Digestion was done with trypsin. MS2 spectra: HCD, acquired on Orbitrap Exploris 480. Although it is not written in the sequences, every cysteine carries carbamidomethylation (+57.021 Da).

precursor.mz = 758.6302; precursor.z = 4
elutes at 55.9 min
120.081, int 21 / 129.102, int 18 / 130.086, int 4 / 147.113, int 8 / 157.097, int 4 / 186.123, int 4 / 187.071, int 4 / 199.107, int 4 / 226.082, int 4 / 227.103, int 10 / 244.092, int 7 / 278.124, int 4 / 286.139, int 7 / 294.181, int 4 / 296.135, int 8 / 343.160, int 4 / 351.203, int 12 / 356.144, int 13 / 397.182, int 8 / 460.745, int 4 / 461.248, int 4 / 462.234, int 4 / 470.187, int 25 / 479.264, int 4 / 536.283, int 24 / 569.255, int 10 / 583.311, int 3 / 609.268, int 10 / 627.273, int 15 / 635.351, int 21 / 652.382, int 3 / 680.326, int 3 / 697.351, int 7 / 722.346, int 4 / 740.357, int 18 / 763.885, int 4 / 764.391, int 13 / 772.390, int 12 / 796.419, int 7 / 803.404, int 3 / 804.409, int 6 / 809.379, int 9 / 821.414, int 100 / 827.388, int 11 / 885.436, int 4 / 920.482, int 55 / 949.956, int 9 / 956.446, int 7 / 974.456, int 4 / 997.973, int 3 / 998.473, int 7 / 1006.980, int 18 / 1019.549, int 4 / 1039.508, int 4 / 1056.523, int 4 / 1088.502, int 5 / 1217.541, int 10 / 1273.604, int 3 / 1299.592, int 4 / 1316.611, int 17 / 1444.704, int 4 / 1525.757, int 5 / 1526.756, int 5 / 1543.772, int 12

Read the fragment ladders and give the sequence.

Precursor m/z 758.6302, charge 4+, neutral mass 3030.492 Da.

The y ladder begins at 19.018 (water plus a proton) and is read from the C-terminus:
y1 147.113: +128.095 = K
y2 294.181: +147.068 = F
y3 351.203: +57.022 = G
y4 479.264: +128.061 = Q
y5 536.283: +57.019 = G
y6 635.351: +99.068 = V
y7 764.391: +129.040 = E
y8 821.414: +57.023 = G
y9 920.482: +99.068 = V
y10 1019.549: +99.067 = V
Gap between the last y ion and the whole peptide (MH+): 2011.95 = a gap (residues unknown)

b-ion ladder, read starting at the N-terminus, from a single proton (1.007):
b? 296.135: +295.128 = a gap (residues unknown)
b? 397.182: +101.047 = T
b? 627.273: +230.091 = a mass that would fit E + T, or M + V
b? 740.357: +113.084 = L/I
b? 827.388: +87.031 = S
b? 974.456: +147.068 = F
b? 1088.502: +114.046 = N
b? 1217.541: +129.039 = E
b? 1316.611: +99.070 = V
b? 1444.704: +128.093 = K
b? 1543.772: +99.068 = V

Across the two ladders, b 1543.772 to the complement of y 1019.549: 469.19 = a gap (residues unknown)

These steps get as far as [295.128]T[230.091]LSFNEVKV[469.19]VVGEVGQGFK, leaving the gaps open. Read L as L or I.

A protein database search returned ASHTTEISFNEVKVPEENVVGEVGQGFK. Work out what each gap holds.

295.128: ASH, 295.128 by calculation
230.091: TE, 230.090 by calculation
469.19: PEEN, 469.181 by calculation
Total: 3030.493 Da calculated, 3030.492 Da from the precursor.

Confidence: 99%
Matched peaks: {"147.113": "y1+", "294.181": "y2+", "351.203": "y3+", "479.264": "y4+", "536.283": "y5+", "635.351": "y6+", "764.391": "y7+", "821.414": "y8+", "920.482": "y9+", "460.745": "y9++", "1019.549": "y10+", "296.135": "b3+", "397.182": "b4+", "627.273": "b6+", "740.357": "b7+", "827.388": "b8+", "974.456": "b9+", "1088.502": "b10+", "1217.541": "b11+", "609.268": "b11++", "1316.611": "b12+", "1444.704": "b13+", "1543.772": "b14+", "772.390": "b14++", "885.436": "b16++", "949.956": "b17++", "1006.980": "b18++", "1056.523": "b19++", "129.102": "y1-H2O+", "130.086": "y1-NH3+", "461.248": "y4-H2O+", "462.234": "y4-NH3+", "803.404": "y8-H2O+", "278.124": "b3-H2O+", "722.346": "b7-H2O+", "809.379": "b8-H2O+", "956.446": "b9-H2O+", "1299.592": "b12-NH3+", "1525.757": "b14-H2O+", "1526.756": "b14-NH3+", "997.973": "b18-H2O++", "998.473": "b18-NH3++", "157.097": "internal-VG", "187.071": "internal-GE", "199.107": "internal-PE-CO", "226.082": "internal-NE-H2O", "227.103": "internal-PE", "244.092": "internal-NE", "286.139": "internal-VGE", "343.160": "internal-NEV", "356.144": "internal-PEE", "470.187": "internal-PEEN", "569.255": "internal-PEENV", "120.081": "imm. F"}